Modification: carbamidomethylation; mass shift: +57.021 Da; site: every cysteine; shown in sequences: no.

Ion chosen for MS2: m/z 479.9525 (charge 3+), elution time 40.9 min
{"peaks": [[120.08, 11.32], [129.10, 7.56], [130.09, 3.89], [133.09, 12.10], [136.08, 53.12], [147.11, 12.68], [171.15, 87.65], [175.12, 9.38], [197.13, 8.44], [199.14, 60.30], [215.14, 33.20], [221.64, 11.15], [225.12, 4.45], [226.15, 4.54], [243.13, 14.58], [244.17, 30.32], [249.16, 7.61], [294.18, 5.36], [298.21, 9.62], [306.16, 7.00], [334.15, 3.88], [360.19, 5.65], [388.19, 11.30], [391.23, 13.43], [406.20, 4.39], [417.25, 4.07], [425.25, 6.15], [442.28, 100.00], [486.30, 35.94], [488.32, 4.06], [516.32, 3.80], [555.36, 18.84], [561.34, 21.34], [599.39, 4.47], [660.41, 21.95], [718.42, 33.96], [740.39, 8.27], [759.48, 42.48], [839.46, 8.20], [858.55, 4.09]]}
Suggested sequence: KPDALTNVLPTLR
ID confidence: fairly confident
PTMs: none
Elemental formula: C64H112N18O19
Bonds covered: 5 of 12
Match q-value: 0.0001
Measured neutral mass: 1436.836 Da
Order not fixed by the main ion series: K1-P2, D3-N7, P10-L12
Ion assignments:
- y1, 175.12
- b2, 226.15
- y4, 486.30
- y5, 599.39
- b7, 740.39
- b8, 839.46
Another precursor seems to contribute: ELYLPGLR (2+, m/z 480.78): b2 243.13, b3 406.20, y4 442.28, y5 555.36, y6 718.42

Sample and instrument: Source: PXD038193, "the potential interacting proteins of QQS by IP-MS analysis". The biological material was derived from Arabidopsis thaliana. The sample: material: anthers; time: flower stage 12-15; genotype: QQS overexpression (35S:QQS-Flag); extract: anti-FLAG immunoprecipitation. Enzyme used for proteolysis: trypsin. Which instrument and fragmentation? LTQ and HCD.